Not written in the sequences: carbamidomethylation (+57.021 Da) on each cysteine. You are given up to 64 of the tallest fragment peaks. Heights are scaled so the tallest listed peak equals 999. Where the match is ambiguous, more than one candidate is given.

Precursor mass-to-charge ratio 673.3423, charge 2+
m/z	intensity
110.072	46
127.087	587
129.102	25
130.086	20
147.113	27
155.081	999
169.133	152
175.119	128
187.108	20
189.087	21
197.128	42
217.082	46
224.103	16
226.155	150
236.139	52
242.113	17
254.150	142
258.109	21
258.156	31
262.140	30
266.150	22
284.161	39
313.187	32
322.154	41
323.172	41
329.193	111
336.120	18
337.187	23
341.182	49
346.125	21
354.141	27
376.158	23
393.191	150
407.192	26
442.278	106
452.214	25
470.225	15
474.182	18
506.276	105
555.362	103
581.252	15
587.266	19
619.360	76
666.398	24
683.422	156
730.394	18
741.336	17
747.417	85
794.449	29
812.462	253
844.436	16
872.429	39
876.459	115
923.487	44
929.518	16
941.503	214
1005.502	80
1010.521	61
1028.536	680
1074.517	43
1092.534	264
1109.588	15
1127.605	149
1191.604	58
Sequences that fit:
1) GPVSEEQLLAM(ox)R | high, 99%
Calculated mass: 1344.6708 Da; Precursor error: -0.5 ppm; Bonds covered: 10 of 11; Observed mass: 1344.670 Da
Peak annotations:
110.072	46	unassigned
127.087	587	a2
129.102	25	unassigned
130.086	20	unassigned
147.113	27	unassigned
155.081	999	b2
169.133	152	int(PV-CO)
175.119	128	y1
187.108	20	int(VS)
189.087	21	int(SE-CO)
197.128	42	int(PV)
217.082	46	int(SE)
224.103	16	unassigned
226.155	150	a3
236.139	52	b3-H2O
242.113	17	unassigned
254.150	142	b3
258.109	21	int(EQ)
258.156	31	y2-CH4SO
262.140	30	unassigned
266.150	22	int(PVS-H2O)
284.161	39	int(PVS)
313.187	32	a4
322.154	41	y2
323.172	41	b4-H2O
329.193	111	y3-CH4SO
336.120	18	unassigned
337.187	23	unassigned
341.182	49	b4
346.125	21	int(SEE)
354.141	27	unassigned
376.158	23	unassigned
393.191	150	y3
407.192	26	unassigned
442.278	106	y4-CH4SO
452.214	25	b5-H2O
470.225	15	b5
474.182	18	int(SEEQ)
506.276	105	y4
555.362	103	y5-CH4SO
581.252	15	b6-H2O
587.266	19	unassigned
619.360	76	y5
666.398	24	unassigned
683.422	156	y6-CH4SO
730.394	18	y6-NH3
741.336	17	unassigned
747.417	85	y6
794.449	29	unassigned
812.462	253	y7-CH4SO
844.436	16	unassigned
872.429	39	unassigned
876.459	115	y7
923.487	44	unassigned
929.518	16	unassigned
941.503	214	y8-CH4SO
1005.502	80	y8
1010.521	61	unassigned
1028.536	680	y9-CH4SO
1074.517	43	y9-H2O
1092.534	264	y9
1109.588	15	unassigned
1127.605	149	y10-CH4SO
1191.604	58	y10

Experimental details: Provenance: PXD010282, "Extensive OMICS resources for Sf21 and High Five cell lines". Species in the dataset: Spodoptera frugiperda and Trichoplusia ni. Sample conditions: strain: Sf21; material: cells; extract: tryptic peptides, high pH reversed-phase prefractionated; method: MaxQuant Andromeda peak list, HCD FTMS. Cleaved with trypsin. Peaks come from MaxQuant's processed lists, in which most multiply charged fragments are given as 1+.